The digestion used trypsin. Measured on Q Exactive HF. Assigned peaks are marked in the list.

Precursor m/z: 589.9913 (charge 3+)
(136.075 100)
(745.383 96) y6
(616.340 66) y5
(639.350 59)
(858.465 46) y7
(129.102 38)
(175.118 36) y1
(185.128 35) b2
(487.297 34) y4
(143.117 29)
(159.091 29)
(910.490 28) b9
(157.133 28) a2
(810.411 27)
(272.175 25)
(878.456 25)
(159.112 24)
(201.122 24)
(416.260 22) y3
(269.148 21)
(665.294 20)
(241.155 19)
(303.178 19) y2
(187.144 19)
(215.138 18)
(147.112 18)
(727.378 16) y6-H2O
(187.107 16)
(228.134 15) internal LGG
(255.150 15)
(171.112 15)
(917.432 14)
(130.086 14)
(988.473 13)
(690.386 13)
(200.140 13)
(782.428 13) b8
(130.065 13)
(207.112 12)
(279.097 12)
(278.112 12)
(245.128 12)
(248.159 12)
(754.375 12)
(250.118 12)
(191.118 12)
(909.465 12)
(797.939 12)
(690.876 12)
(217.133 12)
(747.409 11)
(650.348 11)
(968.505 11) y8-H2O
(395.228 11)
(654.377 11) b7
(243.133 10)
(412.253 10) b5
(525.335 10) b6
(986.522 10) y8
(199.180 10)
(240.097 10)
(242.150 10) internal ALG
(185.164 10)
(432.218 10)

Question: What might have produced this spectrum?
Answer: LALGGLEQQLEEAIQR (99%)